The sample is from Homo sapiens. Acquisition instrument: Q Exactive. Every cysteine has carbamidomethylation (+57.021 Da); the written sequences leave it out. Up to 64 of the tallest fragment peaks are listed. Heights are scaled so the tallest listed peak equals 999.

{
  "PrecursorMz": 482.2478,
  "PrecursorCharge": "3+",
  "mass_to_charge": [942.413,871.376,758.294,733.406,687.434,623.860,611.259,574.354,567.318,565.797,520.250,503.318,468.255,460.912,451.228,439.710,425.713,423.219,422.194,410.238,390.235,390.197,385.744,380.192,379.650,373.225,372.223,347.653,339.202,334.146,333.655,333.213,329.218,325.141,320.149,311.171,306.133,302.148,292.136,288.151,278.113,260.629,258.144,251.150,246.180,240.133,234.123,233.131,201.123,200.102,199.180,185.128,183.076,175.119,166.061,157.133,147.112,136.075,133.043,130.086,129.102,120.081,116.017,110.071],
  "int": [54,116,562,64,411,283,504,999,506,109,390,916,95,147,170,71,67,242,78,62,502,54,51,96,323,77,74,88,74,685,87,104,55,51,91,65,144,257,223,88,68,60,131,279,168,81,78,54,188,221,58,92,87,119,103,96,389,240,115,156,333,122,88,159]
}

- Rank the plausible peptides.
  IHEACM[+15.9949]LALGSVK, near certain, 99%

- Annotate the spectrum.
  Imm-H 110.071 | y1-H2O 129.102 | y1-NH3 130.086 | Imm-C(cam) 133.043 | y1 147.112 | int(LA-CO) 157.133 | int(LA) 185.128 | int(LGS-H2O) 240.133 | y2 246.180 | b2 251.150 | int(LGS) 258.144 | b5++ 306.133 | y3 333.213 | y4-H2O 372.223 | b6++ 379.650 | b3 380.192 | y4 390.235 | b4 451.228 | p-CH4SO+++ 460.912 | y5 503.318 | y6 574.354 | b5 611.259 | y7 687.434 | b6 758.294 | b7 871.376 | b8 942.413